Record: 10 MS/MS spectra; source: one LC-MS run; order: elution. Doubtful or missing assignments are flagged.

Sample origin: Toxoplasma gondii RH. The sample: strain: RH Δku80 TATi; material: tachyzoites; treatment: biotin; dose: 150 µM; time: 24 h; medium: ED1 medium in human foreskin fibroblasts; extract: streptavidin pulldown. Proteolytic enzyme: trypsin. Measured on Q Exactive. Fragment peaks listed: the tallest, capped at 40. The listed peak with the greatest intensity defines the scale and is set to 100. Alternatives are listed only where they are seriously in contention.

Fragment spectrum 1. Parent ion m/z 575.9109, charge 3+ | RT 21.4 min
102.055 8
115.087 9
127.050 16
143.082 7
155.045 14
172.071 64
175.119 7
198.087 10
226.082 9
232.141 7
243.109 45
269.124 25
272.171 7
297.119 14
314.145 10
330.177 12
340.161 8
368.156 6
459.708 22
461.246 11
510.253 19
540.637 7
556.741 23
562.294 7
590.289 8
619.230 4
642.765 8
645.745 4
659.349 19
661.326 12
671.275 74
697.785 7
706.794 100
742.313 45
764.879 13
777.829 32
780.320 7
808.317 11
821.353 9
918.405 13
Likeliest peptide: GNAAAGGDTAPC(cam)AETQGR with a sodium ion in place of a proton (+21.982 Da) (unlocalised) - 90%
Taxon: Toxoplasma gondii
Ion assignments:
y14^2 706.794
y13^2 671.275
b2 172.071
b3 243.109
y15^2 742.313
y16^2 777.829
y8^2 459.708
b4-NH3 297.119
b2-NH3 155.045
y8 918.405
y6 661.326
b10 808.317
y4 461.246
b4 314.145
internal-AA-CO 115.087
b3-NH3 226.082
y7 821.353
y12^2 642.765
imm E 102.055
y5 590.289
y14-H2O^2 697.785
y1 175.119
a10 780.320
y2 232.141
internal-AA 143.082
b5-NH3 368.156

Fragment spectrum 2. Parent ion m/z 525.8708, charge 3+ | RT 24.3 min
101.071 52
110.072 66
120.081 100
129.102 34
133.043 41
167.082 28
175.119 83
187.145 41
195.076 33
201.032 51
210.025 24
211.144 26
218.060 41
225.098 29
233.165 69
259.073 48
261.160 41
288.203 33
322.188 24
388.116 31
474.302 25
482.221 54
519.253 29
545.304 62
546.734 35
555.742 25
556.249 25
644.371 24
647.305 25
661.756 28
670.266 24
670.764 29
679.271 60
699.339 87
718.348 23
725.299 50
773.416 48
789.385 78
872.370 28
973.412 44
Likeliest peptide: GC(cam)C(cam)SHTFNEC(cam)FR via the M+1 peak - 99%
Calculated mass: 1573.5861 Da
Cleavages seen: 8 of 11
Taxon: Toxoplasma gondii
Order not fixed by the main ion series: G1-C2, C3-S4, N8-E9
Ion assignments:
imm F 120.081
y1 175.119
imm H 110.072
y10^2 679.271
y3 482.221
y5 725.299
y7 973.412
imm C(cam) 133.043
b2 218.060
y8-H2O^2 546.734
y10-NH3^2 670.764
y6 872.370
y8^2 isotope 556.249
y8^2 555.742
y2 322.188
y10-H2O^2 670.266

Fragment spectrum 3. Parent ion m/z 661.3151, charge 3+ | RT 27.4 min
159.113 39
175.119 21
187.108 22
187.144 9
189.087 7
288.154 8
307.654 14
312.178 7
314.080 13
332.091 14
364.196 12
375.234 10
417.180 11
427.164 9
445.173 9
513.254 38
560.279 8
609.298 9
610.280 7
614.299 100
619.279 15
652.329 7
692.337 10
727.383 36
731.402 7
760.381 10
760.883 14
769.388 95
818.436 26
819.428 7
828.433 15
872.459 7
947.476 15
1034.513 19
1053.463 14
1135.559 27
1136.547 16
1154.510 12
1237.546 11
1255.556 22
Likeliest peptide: C(pyrocam)STLPRPEETTITSNHR - 70%; anything else - 30%
Ion assignments:
y5 614.299
y13^2 769.388
y4 513.254
y6 727.383
b11 1255.556
y1 175.119
y7 828.433
b11-H2O^2 619.279
y5^2 307.654
b3 332.091
y13-NH3^2 760.883
b9 1053.463
b3-H2O 314.080
y6^2 364.196
b10 1154.510
b11-H2O 1237.546
a4 417.180
y13-H2O^2 760.381
internal-PRPEE 609.298
b4-H2O 427.164
b4 445.173
y2 312.178
internal-ST 189.087

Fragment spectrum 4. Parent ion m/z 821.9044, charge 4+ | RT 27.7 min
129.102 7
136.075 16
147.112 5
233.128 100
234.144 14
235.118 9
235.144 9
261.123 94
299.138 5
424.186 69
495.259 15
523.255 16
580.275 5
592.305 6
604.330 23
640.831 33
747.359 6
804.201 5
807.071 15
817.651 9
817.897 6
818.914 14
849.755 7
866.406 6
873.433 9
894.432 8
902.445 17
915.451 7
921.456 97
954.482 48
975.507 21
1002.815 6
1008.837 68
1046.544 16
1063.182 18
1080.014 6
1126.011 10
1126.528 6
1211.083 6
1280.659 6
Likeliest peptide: PYYVGSAQPTRPEMAPGTTPHAGGGSIPSSVSK - 99%
Calculated mass: 3283.5932 Da
Cleavages seen: 15 of 32
Taxon: Toxoplasma gondii
Order not fixed by the main ion series: S6-A7, P9-A15, P16-T19, G23-I27, P28-V31
Ion assignments:
a2 233.128
y29^3 921.456
b2 261.123
b3 424.186
y31^3 1008.837
y30^3 954.482
y14^2 640.831
y6 604.330
y11 975.507
y32^3 1063.182
y28^3 902.445
b4 523.255
imm Y 136.075
y12 1046.544
y25^3 807.071
a4 495.259
y2 234.144
y18^2 818.914
prec-NH3^4 817.651
internal-PH 235.118
b27^3 894.432
y26^3 849.755
y1-H2O 129.102
y14 1280.659
prec-NH3^4 isotope 817.897
y13^2 592.305
b8 866.406
y1 147.112
b5 580.275

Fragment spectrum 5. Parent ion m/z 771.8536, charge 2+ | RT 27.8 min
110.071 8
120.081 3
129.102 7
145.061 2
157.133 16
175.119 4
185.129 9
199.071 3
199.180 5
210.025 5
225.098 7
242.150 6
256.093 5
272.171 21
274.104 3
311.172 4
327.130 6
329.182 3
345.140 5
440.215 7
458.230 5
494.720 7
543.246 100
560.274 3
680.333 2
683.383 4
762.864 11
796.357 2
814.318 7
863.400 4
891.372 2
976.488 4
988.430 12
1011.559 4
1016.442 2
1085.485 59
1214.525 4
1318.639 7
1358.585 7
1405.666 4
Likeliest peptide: AIGSEPPC(cam)C(cam)LGEPR - 99%
Calculated mass: 1541.6966 Da
Cleavages seen: 9 of 13
Order not fixed by the main ion series: A1-I2, C8-L10, G11-E12
Ion assignments:
y9^2 543.246
b10 1085.485
y2 272.171
a2 157.133
y8 988.430
b2 185.129
y12 1358.585
b5-H2O 440.215
y8^2 494.720
b3 242.150
b5 458.230
internal-GSE-H2O 256.093
y10 1214.525
y1 175.119
b4-H2O 311.172
b4 329.182
internal-GSE 274.104
internal-GS 145.061
y7 891.372

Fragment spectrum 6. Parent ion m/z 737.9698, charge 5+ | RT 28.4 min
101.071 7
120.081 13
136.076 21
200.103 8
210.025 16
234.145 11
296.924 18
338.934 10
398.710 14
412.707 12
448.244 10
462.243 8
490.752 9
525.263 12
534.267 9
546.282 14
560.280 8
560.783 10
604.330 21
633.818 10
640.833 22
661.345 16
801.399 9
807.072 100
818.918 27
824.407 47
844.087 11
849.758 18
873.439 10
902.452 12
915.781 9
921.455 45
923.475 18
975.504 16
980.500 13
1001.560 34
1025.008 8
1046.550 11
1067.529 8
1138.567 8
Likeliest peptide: FPRPYYVGSAQPTRPEMAPGTTPHAGGGSIPSSVSK via the M+1 peak - 90%
Calculated mass: 3683.8155 Da
Cleavages seen: 13 of 35
Taxon: Toxoplasma gondii
Order not fixed by the main ion series: F1-Y5, P12-A18, P19-T22, P23-H24, G26-I30, P31-V34, S35-K36
Ion assignments:
y25^3 807.072
b6 824.407
y29^3 921.455
y18^2 818.918
y14^2 640.833
imm Y 136.076
y6 604.330
b7 923.475
y26^3 849.758
b5 661.345
y11 975.504
y18^3 546.282
b8 980.500
imm F 120.081
b9-H2O^2 525.263
y28^3 902.452
b6^2 412.707
y2 234.145
y12 1046.550
y27^3 873.439
b10-H2O^2 560.783
b11^2 633.818
b9^2 534.267
b8^2 490.752
b10 1138.567
b9 1067.529
internal-AQ 200.103
b7^2 462.243
b18^2 1025.008
imm Q 101.071

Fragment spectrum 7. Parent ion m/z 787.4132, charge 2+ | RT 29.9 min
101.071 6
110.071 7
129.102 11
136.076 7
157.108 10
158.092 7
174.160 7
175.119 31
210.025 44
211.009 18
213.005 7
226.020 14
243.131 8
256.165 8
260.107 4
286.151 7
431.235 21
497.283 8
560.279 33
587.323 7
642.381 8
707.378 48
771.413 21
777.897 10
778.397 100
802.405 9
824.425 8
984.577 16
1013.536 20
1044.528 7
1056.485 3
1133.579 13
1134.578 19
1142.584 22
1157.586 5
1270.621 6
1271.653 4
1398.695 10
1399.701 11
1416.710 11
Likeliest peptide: RMQLLELEEQQR via the M+1 peak - 99%
Calculated mass: 1571.8090 Da
Cleavages seen: 8 of 11
Taxon: Toxoplasma gondii
Order not fixed by the main ion series: M2-L4, L7-E8
Ion assignments:
prec-NH3^2 778.397
y4 560.279
y1 175.119
b9 1142.584
b6 771.413
y3 431.235
b8 1013.536
y11 1416.710
y11-NH3 1399.701
y1-H2O 157.108
b11 1398.695
prec-H2O^2 777.897
y6 802.405
internal-LE 243.131
b5 642.381
y2-NH3 286.151
y8 1044.528
y1-NH3 158.092
imm Q 101.071
b10 1270.621
internal-MQ 260.107

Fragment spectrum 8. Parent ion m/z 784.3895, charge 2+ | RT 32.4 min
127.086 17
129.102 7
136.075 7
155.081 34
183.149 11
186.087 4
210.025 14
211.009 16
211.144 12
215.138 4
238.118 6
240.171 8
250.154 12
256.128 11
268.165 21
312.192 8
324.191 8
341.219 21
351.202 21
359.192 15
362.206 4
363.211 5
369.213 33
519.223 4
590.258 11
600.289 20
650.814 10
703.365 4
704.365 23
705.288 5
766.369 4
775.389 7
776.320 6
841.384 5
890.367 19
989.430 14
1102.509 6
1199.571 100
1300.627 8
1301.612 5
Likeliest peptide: GPLTPLVNADAC(cam)PDK - 99%
Calculated mass: 1566.7712 Da
Cleavages seen: 11 of 14
Taxon: Toxoplasma gondii
Termini: one end was not made by the enzyme
Order not fixed by the main ion series: G1-P2, P13-K15
Ion assignments:
y11 1199.571
b2 155.081
b4 369.213
b4-H2O 351.202
b3 268.165
a4 341.219
y11^2 600.289
y8 890.367
a2 127.086
y3 359.192
y9 989.430
b3-H2O 250.154
internal-PL 211.144
y5 590.258
internal-PL-CO 183.149
y12^2 650.814
y12 1300.627
internal-PLT 312.192
a3 240.171
prec-H2O^2 775.389
y1-H2O 129.102
y7 776.320
y10 1102.509
y6 705.288
y4 519.223
internal-LT 215.138
internal-NA 186.087

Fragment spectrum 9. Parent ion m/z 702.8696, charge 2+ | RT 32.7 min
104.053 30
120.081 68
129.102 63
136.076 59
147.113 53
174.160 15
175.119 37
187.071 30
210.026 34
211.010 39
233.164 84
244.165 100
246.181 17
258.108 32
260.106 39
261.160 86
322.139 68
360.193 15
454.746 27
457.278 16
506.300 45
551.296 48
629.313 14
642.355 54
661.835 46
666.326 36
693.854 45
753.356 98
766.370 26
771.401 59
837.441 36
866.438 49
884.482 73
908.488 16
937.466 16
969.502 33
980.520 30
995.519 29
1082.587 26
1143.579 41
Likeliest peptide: IFMQLEGQGGVPK via the M+1 peak - 99%
Calculated mass: 1402.7279 Da
Cleavages seen: 7 of 12
Order not fixed by the main ion series: I1-F2, M3-Q4, G7-Q8, G9-V11
Ion assignments:
y2 244.165
b2 261.160
a2 233.164
y9 884.482
imm F 120.081
y1-H2O 129.102
y8 771.401
y7 642.355
y1 147.113
prec-NH3^2 693.854
y11 1143.579
internal-MQ 260.106
imm M 104.053
internal-EG 187.071
y10-NH3 995.519
y5 457.278

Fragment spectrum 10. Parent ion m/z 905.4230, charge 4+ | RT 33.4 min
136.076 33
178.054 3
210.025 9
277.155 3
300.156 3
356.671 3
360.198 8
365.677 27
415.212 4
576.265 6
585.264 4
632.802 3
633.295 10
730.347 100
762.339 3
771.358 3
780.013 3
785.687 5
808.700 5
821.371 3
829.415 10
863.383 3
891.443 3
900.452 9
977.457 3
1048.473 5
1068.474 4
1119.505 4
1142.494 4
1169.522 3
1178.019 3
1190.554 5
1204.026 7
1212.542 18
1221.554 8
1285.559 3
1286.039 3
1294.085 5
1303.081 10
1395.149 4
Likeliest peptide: QIHEQSMVDTLEETNERDQASYLAVPGTDANR via the M+1 peak - 90%
Calculated mass: 3616.6700 Da
Cleavages seen: 12 of 31
Taxon: Toxoplasma gondii
Order not fixed by the main ion series: Q1-D9, L11-T14, N15-A20, T28-D29, A30-R32
Ion assignments:
y7 730.347
imm Y 136.076
y7^2 365.677
b21-H2O^2 1212.542
y8 829.415
y6 633.295
b22^2 1303.081
y9 900.452
b21^2 1221.554
y3 360.198
y5 576.265
b20^3 785.687
y8^2 415.212
b24^2 1395.149
b9 1068.474
b10^2 585.264
b10 1169.522
y7-H2O^2 356.671
b13-NH3^2 762.339
b14^2 821.371
internal-YL 277.155
b11-H2O^2 632.802
b20^2 1178.019